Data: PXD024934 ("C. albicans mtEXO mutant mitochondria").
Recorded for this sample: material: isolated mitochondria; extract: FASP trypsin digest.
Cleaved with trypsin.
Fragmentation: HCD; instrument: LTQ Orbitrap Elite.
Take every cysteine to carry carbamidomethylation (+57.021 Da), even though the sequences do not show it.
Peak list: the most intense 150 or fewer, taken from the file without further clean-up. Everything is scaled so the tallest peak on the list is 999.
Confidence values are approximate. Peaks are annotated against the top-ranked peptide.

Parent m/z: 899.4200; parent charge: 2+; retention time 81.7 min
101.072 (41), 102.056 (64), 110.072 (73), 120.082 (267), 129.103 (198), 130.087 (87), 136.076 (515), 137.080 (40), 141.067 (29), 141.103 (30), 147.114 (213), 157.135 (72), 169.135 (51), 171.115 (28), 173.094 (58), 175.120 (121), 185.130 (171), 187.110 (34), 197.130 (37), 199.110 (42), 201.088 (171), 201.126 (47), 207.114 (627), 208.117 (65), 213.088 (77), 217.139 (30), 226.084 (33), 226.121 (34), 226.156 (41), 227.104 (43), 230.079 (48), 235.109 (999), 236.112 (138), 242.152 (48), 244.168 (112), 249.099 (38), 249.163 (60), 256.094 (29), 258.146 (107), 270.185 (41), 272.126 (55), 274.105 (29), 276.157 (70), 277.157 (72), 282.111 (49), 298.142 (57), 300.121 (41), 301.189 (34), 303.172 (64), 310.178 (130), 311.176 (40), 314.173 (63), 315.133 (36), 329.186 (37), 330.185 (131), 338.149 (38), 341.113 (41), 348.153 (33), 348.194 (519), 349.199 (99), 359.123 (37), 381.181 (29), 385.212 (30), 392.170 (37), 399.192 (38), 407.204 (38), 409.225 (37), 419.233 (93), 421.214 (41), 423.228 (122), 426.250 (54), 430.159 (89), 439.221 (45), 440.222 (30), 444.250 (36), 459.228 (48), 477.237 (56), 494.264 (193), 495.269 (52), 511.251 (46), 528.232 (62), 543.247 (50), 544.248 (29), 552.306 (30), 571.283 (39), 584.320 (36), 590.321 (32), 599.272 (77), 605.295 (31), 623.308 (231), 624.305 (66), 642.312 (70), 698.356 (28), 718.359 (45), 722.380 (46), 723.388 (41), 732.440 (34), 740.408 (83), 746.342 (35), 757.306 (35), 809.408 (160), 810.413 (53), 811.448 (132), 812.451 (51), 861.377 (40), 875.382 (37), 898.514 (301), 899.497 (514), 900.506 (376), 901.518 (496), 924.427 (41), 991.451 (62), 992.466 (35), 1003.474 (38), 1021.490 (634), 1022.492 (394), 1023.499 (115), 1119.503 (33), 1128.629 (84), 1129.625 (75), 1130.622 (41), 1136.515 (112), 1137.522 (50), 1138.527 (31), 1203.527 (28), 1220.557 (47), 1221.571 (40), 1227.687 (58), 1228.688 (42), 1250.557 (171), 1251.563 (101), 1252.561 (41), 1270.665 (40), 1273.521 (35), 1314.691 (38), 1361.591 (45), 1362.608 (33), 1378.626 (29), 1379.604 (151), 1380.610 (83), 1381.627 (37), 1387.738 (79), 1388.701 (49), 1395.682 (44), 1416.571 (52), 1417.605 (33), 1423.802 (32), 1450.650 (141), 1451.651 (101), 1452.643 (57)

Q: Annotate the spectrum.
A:
y1: 147.114
y2: 276.157
y3: 423.228
y4: 494.264
y5: 623.308
y6: 722.380
y7: 809.408
y8: 924.427
y9: 1021.490
y9^2+: 511.251
y10: 1136.515
y11: 1250.557
y12: 1379.604
y13: 1450.650
b2: 235.109
b3: 348.194
b4: 419.233
y1-H2O: 129.103
y1-NH3: 130.087
y2-H2O: 258.146
y4-NH3: 477.237
y5-H2O: 605.295
y9-H2O: 1003.474
y10-NH3: 1119.503
y12-H2O: 1361.591
b3-H2O: 330.185
a2: 207.114
internal LA-CO: 157.135
internal AE-CO: 173.094
internal LA: 185.130
internal SV: 187.110
internal AE: 201.088
internal DP: 213.088
internal ND: 230.079
internal YL-CO: 249.163
internal YL: 277.157
internal PDS-H2O: 282.111
internal PDS: 300.121
internal LAE: 314.173
internal AEN: 315.133
internal END-H2O: 341.113
internal END: 359.123
internal PDSV: 399.192
internal AEND: 430.159
internal PDSVE: 528.232
internal PDSVEA: 599.272
imm E: 102.056
imm F: 120.082
imm Y: 136.076
imm Y isotope: 137.080
a2 isotope: 208.117
b2 isotope: 236.112
b3 isotope: 349.199
y4 isotope: 495.269
y5 isotope: 624.305
y6 isotope: 723.388
y7 isotope: 810.413
y9 isotope: 1022.492
y9 2nd isotope: 1023.499
y10 isotope: 1137.522
y10 2nd isotope: 1138.527
y11 isotope: 1251.563
y11 2nd isotope: 1252.561
y12 isotope: 1380.610
y13 isotope: 1451.651
y13 2nd isotope: 1452.643

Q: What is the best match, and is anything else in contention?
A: AYLAENDPDSVEAFEK
Conf.: 99%